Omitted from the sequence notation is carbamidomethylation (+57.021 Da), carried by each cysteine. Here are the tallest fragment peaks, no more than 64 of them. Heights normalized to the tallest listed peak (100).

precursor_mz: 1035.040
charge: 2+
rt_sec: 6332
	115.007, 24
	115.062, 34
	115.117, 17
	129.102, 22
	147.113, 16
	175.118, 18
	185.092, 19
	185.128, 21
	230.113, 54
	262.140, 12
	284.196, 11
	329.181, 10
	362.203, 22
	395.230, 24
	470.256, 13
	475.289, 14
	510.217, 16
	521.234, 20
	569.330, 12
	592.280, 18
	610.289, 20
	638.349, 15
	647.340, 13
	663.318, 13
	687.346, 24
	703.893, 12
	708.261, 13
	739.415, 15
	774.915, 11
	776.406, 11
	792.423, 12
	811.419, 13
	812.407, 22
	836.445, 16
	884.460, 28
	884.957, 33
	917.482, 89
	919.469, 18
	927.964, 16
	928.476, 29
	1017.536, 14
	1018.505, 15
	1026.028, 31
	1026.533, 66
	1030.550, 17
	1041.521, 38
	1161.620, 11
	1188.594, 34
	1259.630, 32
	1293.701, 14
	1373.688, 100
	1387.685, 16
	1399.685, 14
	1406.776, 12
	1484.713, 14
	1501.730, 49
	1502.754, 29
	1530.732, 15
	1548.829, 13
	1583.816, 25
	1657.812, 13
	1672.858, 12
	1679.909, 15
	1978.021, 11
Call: RPMPQLISQIELAAMQDK - highly likely, 90%
Mods: none; Theoretical neutral mass: 2068.0809 Da; Backbone bonds with an ion: 8 of 17; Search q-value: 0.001; Measured neutral mass: 2068.065 Da
Identified fragments:
129.102 → y1-H2O
147.113 → y1
262.140 → y2
329.181 → int ISQ
521.234 → y4
592.280 → y5
638.349 → b11-H2O++
663.318 → y6
703.893 → b12++
739.415 → b13++
776.406 → y7
1018.505 → y9
1026.028 → precursor-H2O++
1026.533 → precursor-NH3++
1293.701 → b11
1406.776 → b12
1548.829 → b14
1679.909 → b15

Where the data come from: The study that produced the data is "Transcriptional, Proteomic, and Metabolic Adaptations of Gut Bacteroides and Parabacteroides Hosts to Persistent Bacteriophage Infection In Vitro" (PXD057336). Cleavage enzyme: trypsin. Instrument: Orbitrap Exploris 480 (fragmentation by HCD).